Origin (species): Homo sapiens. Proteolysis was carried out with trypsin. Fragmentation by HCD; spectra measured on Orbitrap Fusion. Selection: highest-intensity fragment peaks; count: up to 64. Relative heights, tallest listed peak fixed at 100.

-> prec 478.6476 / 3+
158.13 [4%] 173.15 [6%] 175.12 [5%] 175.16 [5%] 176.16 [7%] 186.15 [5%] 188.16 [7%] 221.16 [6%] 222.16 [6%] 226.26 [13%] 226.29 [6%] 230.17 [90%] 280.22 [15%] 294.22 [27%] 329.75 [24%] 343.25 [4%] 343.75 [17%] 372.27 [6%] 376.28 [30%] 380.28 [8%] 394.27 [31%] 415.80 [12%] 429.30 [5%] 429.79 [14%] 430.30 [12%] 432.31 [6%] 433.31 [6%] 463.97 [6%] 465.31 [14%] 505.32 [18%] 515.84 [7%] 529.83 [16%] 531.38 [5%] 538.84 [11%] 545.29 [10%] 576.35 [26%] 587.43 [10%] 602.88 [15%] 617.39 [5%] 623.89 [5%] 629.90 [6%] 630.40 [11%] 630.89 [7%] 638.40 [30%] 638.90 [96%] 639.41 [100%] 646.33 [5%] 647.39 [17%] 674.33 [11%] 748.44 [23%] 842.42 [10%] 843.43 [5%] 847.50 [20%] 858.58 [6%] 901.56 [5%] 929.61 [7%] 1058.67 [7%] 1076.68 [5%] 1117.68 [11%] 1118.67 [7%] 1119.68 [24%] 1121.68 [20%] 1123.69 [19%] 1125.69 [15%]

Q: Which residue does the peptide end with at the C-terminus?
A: K = lysine.

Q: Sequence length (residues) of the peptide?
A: Its length is 7 residues.

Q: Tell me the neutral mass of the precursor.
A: 1432.921 Da, calculated as (m/z − 1.00728) × 3.

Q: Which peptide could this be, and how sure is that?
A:
1. (tmt)-K(tmt)VTAAEK(tmt)	very strong

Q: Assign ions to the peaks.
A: 230.17 cleaved tag, 294.22 b1²⁺, 343.75 b2²⁺, 376.28 y1, 394.27 b3²⁺, 429.79 b4²⁺, 465.31 b5²⁺, 505.32 y2, 529.83 b6²⁺, 576.35 y3, 587.43 b1, 647.39 y4, 748.44 y5, 847.50 y6, 858.58 b4, 929.61 b5, 1058.67 b6

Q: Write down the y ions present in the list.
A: y1, y2, y3, y4, y5 and y6.

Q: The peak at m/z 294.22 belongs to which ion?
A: The peak at m/z 294.22 is b1²⁺: the first residue (K), charge 2+.

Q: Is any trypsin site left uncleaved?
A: Missed sites: 1, after K1.

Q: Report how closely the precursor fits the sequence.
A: A theoretical m/z of 478.6480 puts the error at -0.9 ppm.